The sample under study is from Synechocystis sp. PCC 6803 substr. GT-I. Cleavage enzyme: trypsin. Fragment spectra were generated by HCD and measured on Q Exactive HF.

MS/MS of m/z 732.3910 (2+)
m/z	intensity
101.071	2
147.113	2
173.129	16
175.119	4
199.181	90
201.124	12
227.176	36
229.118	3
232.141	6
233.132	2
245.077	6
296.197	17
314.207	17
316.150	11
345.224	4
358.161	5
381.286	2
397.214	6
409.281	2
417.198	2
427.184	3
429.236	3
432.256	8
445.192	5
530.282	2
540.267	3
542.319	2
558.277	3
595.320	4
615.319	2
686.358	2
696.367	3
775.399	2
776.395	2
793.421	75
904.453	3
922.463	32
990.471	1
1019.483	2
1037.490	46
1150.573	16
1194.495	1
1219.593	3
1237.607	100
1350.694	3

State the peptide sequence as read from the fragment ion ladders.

Taking the precursor at m/z 732.3910 with its charge of 2+, we get a neutral mass of 1462.767 Da.

The y series is read from the C-terminus and starts from water plus a proton (19.018):
y1 175.119: +156.101 = R
y2 232.141: +57.022 = G
y3 345.224: +113.083 = L/I
y4 432.256: +87.032 = S
y5 595.320: +163.064 = Y
y6 696.367: +101.047 = T
y7 793.421: +97.054 = P
y8 922.463: +129.042 = E
y9 1037.490: +115.027 = D
y10 1150.573: +113.083 = L/I
y11 1237.607: +87.034 = S
y12 1350.694: +113.087 = L/I
Remainder from the last y ion to MH+: 113.08 = L/I

The b-ion series, read from the N-terminus, with a start of 1.007 (one proton):
b2 227.176: +226.169 = perhaps L/I + L/I
b3 314.207: +87.031 = S
b5 542.319: +228.112 = a gap (could be D + L/I, or E + V, or M + P, in either order)

IISLDEPTYSIGR matches; calculated mass 1462.767 Da. The ladders do not distinguish L from I.

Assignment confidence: high
Explained peaks:
IS-CO internal: 173.129
y1: 175.119
a2: 199.181
IS internal: 201.124
b2: 227.176
LD internal: 229.118
y2: 232.141
DE internal: 245.077
b3-H2O: 296.197
b3: 314.207
SLD internal: 316.150
y3: 345.224
LDE internal: 358.161
y7++: 397.214
b4-H2O: 409.281
ISLD internal: 429.236
y4: 432.256
SLDE internal: 445.192
b5: 542.319
y5: 595.320
y6: 696.367
y7-NH3: 776.395
y7: 793.421
y8-H2O: 904.453
y8: 922.463
y9-H2O: 1019.483
y9: 1037.490
y10: 1150.573
y11-H2O: 1219.593
y11: 1237.607
y12: 1350.694